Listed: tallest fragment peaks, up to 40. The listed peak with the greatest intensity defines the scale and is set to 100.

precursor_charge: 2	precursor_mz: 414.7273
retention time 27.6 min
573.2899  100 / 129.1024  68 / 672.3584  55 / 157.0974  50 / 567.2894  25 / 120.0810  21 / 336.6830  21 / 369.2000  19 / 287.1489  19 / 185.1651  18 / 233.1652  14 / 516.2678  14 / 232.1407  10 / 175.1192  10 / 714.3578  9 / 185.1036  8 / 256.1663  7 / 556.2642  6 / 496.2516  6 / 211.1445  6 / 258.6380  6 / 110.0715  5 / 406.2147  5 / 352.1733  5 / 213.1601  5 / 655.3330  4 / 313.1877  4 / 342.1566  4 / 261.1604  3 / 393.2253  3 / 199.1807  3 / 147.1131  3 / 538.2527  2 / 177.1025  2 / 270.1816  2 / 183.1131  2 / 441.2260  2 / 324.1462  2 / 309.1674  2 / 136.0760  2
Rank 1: (carb)-IVGFHGR (weak, 45%); else (carb)-LVGFHGR (weak, 45%); else another sequence or form (very weak, 10%)
Measured neutral mass: 827.440 Da
Matched peaks (top candidate):
mz,ion
175.1192,y1
232.1407,y2
369.2000,y3
516.2678,y4
258.6380,y4²⁺
573.2899,y5
287.1489,y5²⁺
672.3584,y6
336.6830,y6²⁺
157.0974,b1
256.1663,b2
313.1877,b3
352.1733,y3-NH3
556.2642,y5-NH3
655.3330,y6-NH3
129.1024,a1
406.2147,precursor-NH3²⁺
342.1566,int(GFH)
441.2260,int(VGFH)
110.0715,imm. H
120.0810,imm. F

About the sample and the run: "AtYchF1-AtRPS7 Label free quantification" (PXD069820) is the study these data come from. The sample under study is from Arabidopsis thaliana. Experimental condition: material: whole seedlings; time: 11 days old. The protease here was trypsin. MS2 spectra: HCD, acquired on Orbitrap Fusion Lumos.